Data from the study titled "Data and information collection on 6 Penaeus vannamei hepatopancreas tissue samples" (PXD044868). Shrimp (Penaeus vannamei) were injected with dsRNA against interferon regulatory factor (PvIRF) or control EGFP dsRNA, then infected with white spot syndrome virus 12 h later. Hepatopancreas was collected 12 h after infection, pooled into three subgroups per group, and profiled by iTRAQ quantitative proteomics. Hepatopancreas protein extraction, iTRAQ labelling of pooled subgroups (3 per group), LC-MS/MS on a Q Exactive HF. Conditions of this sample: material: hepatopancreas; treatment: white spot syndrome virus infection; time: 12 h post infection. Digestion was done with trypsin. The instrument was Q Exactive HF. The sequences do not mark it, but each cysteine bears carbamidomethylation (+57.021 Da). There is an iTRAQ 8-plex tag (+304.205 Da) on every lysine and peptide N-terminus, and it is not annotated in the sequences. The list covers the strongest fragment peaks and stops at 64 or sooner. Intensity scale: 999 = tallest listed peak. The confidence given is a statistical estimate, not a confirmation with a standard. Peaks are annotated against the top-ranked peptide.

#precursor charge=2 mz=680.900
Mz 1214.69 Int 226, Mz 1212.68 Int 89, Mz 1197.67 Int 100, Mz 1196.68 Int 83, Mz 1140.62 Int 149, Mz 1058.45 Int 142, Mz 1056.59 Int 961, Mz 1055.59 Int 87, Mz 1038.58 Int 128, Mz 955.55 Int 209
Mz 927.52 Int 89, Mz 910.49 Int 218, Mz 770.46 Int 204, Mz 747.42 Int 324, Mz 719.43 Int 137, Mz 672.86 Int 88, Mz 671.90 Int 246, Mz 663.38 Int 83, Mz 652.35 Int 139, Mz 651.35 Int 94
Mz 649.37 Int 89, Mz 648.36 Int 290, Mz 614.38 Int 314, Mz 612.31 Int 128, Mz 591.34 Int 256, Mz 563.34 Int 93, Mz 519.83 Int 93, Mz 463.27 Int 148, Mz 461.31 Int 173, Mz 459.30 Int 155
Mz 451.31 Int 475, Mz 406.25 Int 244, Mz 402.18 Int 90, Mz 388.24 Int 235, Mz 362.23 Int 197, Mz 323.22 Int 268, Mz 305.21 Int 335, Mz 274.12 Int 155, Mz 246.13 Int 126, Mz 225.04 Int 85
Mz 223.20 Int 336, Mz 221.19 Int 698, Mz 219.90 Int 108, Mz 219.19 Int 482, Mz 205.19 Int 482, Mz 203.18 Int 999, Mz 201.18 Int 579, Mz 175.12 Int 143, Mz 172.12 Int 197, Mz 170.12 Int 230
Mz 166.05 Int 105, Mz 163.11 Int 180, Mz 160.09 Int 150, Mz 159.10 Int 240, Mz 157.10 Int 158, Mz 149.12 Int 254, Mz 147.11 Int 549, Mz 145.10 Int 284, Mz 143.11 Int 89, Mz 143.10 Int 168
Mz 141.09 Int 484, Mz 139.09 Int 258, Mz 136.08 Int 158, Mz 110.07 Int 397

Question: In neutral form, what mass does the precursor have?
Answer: A neutral mass of 1359.785 Da follows from (m/z − 1.00728) × 2.

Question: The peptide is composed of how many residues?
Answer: 7 residues long.

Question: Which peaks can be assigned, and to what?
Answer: y1 +K at 451.31 | y2 +Y at 614.38 | y4 +GV at 770.46 | y6 +GQ at 955.55 | b1 +T at 406.25 | b2 +G at 463.27 | b3 +Q at 591.34 | b4 +G at 648.36 | b5 +V at 747.42 | b6 +Y at 910.49 | a3 at 563.34 | a5 at 719.43 | precursor-18^2 at 671.90 | Y immonium at 136.08 | cleaved tag at 305.21

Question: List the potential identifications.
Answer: TGQGVYK
Reliability: confident

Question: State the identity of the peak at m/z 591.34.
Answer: m/z 591.34 is assigned as b3, that is, the first 3 residues (TGQ), charge 1+.

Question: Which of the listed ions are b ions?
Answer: b1, b2, b3, b4, b5 and b6.

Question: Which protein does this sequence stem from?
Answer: Xanthine dehydrogenase (C7M84_013571, A0A3R7NW33), residues 261 to 267; number of other genes with the same peptide: 1.

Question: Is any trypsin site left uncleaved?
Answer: No missed cleavages.